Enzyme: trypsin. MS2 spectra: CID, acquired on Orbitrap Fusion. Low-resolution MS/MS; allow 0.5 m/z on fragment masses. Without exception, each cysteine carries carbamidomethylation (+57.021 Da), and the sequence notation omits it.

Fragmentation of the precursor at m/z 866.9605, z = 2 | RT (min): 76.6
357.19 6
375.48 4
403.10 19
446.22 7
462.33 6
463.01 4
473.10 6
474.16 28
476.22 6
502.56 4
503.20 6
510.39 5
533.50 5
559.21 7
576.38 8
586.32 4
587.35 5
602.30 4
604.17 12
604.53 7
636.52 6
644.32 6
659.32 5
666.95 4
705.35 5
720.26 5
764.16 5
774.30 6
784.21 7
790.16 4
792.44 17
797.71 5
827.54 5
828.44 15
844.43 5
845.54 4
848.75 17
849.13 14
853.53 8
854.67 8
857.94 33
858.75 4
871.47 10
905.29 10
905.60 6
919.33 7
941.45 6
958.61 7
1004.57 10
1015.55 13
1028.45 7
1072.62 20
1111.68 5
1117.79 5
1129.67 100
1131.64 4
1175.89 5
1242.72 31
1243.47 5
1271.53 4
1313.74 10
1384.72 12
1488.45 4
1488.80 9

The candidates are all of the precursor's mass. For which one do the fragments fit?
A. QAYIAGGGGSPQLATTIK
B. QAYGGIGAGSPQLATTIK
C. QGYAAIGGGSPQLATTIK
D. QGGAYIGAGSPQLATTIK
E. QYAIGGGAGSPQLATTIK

Choice C, QGYAAIGGGSPQLATTIK. b and y ions matched to peaks: 11 for A, 8 for B, 13 for C, 7 for D and 8 for E.

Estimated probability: 99%
Matched peaks: 403.10 [b4-NH3] | 462.33 [y4] | 474.16 [b5-NH3] | 576.38 [a6] | 586.32 [b6-H2O] | 587.35 [b6-NH3] | 604.17 [b6] | 644.32 [b7-NH3] | 844.43 [b10-H2O] | 853.53 [y8-H2O] | 857.94 [precursor-H2O^2+] | 871.47 [y8] | 958.61 [y9] | 1015.55 [y10] | 1072.62 [y11] | 1111.68 [y12-H2O] | 1129.67 [y12] | 1242.72 [y13] | 1271.53 [b14] | 1313.74 [y14] | 1384.72 [y15]